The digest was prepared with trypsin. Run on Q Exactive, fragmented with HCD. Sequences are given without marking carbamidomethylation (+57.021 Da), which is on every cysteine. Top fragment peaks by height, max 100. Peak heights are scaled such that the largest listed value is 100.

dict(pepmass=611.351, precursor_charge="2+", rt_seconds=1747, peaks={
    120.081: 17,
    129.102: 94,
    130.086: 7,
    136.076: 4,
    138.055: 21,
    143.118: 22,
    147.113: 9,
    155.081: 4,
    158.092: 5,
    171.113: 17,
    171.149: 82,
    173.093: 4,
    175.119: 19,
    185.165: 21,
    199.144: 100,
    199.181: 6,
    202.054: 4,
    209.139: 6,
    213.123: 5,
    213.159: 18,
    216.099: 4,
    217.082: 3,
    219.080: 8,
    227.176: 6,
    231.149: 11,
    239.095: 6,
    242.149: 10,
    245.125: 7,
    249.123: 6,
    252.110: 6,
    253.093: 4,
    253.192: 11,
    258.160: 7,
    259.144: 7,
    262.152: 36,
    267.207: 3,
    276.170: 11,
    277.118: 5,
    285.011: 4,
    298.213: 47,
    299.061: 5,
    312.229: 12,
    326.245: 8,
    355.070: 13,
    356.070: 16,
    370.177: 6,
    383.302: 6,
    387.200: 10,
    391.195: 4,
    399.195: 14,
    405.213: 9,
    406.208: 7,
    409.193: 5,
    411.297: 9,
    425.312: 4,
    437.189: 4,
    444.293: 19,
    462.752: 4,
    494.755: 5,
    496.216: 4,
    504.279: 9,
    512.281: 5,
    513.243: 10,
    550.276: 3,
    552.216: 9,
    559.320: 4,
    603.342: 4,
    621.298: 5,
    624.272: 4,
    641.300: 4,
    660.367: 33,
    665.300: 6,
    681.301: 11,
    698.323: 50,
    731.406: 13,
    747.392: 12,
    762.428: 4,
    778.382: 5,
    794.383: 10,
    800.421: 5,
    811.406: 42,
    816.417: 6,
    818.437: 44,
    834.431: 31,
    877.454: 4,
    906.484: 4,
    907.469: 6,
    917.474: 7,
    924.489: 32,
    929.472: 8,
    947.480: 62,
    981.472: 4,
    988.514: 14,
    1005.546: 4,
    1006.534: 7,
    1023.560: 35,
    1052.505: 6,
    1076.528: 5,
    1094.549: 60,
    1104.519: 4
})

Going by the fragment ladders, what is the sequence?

Precursor neutral mass is 1220.687 Da (m/z 611.351, charge state 2+).

Here is the y series, read from the C-terminus and starting from water plus a proton (19.018):
y1 147.113: +128.095 = K
y3 399.195: +252.082 = a gap that may be D + H (this step gives no order)
y4 513.243: +114.048 = N
y5 641.300: +128.057 = Q
y6 698.323: +57.023 = G
y7 811.406: +113.083 = L/I
y8 924.489: +113.083 = L/I
y9 1023.560: +99.071 = V
Last y ion to whole peptide (MH+): 198.13 = tentatively V + V

b series read N-terminus first; origin at a proton (1.007):
b2 199.144: +198.137 = tentatively V + V
b3 298.213: +99.069 = V
b4 411.297: +113.084 = L/I

These singly charged ions give only part of the sequence: [198.137]VLLGQN[252.082]K. Read L as L or I.

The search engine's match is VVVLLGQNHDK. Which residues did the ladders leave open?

- VV: calculated 198.137, observed 198.137
- HD: calculated 252.086, observed 252.082
Whole peptide: calculated 1220.688 Da, measured 1220.687.

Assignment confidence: 99%
Annotation: 129.102 y1-18, 130.086 y1-17, 147.113 y1, 171.149 a2, 199.144 b2, 298.213 b3, 312.229 internal VVL, 326.245 internal VLL, 383.302 a4, 399.195 y3, 406.208 y7^2, 411.297 b4, 425.312 internal VVLL, 437.189 internal GQNH, 462.752 y8^2, 496.216 y4-17, 512.281 y9^2, 513.243 y4, 624.272 y5-17, 641.300 y5, 681.301 y6-17, 698.323 y6, 794.383 y7-17, 811.406 y7, 906.484 y8-18, 907.469 y8-17, 924.489 y8, 1005.546 y9-18, 1006.534 y9-17, 1023.560 y9
Likely interfering peptide: KFESAGVIESR (2+), giving 175.119 y1, 262.152 y2, 276.170 b2, 391.195 y3, 405.213 b3, 504.279 y4, 660.367 y6, 731.406 y7, 818.437 y8, 947.480 y9, 1094.549 y10